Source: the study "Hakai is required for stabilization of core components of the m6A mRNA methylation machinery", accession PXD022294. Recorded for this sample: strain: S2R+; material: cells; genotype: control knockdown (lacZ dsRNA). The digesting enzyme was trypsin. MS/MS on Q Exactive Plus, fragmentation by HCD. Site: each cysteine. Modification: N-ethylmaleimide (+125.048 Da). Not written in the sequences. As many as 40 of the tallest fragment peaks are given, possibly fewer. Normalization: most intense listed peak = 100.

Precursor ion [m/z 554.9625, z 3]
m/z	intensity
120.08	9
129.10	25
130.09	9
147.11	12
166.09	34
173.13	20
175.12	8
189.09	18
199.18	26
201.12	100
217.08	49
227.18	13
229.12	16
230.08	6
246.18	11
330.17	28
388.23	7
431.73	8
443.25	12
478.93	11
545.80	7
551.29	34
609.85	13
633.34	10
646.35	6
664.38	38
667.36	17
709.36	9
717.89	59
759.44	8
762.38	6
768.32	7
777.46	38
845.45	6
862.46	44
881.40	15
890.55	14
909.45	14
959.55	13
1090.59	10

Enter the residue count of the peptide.
14 residues long.

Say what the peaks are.
y1 +K at 147.11, y2 +V at 246.18, y5 +DRE at 646.35, y6 +L at 759.44, y8 +SL at 959.55, y9 +M at 1090.59, y9²⁺ at 545.80, y10²⁺ +K at 609.85, y11²⁺ +D at 667.36, y12²⁺ +T at 717.89, y12³⁺ at 478.93, b2 +DI at 229.12, b3 +T at 330.17, y1-H2O at 129.10, y1-NH3 at 130.09, a2 at 201.12, TD-CO internal at 189.09, LL-CO internal at 199.18, TD internal at 217.08, LL internal at 227.18

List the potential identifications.
DITDKMSLLDREVK
Estimated confidence: 99%
Other contenders: n/a